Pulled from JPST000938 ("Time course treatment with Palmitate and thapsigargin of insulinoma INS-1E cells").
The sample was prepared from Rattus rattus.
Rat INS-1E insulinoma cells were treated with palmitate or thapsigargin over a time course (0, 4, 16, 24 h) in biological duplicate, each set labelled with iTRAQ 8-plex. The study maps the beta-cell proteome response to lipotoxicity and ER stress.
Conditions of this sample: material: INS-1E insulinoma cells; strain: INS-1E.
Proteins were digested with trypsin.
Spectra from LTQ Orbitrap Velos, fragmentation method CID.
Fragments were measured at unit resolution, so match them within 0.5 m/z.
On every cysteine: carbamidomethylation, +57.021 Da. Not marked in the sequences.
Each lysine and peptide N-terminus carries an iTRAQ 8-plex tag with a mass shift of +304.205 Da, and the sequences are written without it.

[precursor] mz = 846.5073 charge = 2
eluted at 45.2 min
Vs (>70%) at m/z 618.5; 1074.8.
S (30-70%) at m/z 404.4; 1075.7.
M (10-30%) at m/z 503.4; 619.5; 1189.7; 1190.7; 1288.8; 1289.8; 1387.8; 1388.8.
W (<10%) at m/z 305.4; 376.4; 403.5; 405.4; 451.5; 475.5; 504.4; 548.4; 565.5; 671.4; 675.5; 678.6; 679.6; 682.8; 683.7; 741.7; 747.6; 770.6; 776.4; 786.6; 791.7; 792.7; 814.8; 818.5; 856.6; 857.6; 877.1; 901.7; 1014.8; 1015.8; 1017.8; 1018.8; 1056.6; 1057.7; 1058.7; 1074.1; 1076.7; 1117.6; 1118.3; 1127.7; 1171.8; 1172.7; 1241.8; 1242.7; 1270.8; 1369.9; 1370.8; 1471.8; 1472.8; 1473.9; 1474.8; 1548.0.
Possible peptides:
#1 VVN[Deamidated]GPEILNK: 0.99
Mods: deamidation on N3
Calculated mass: 1691.0079 Da
Mass error: -4.6 ppm
Intensity explained: 81%
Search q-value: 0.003
Source protein: Vesicle-fusing ATPase (Nsf, Q9QUL6)
Protein positions: 284-293
Measured neutral mass: 1691.000 Da
Fragment annotation: 376.4 a1; 404.4 b1; 405.4 b1 iso1; 451.5 y1; 475.5 a2; 503.4 b2; 504.4 b2 iso1; 548.4 y2-NH3; 565.5 y2; 618.5 b3; 619.5 b3 iso1; 675.5 b4; 678.6 y3; 679.6 y3 iso1; 791.7 y4; 792.7 y4 iso1; 901.7 b6; 1014.8 b7; 1015.8 b7 iso1; 1017.8 y6; 1018.8 y6 iso1; 1057.7 y7-NH3; 1058.7 y7-NH3 iso1; 1074.8 y7; 1075.7 y7 iso1; 1127.7 b8; 1171.8 y8-H2O; 1172.7 y8-NH3; 1189.7 y8; 1190.7 y8 iso1; 1241.8 b9; 1242.7 b9 iso1; 1270.8 y9-H2O; 1288.8 y9; 1289.8 y9 iso1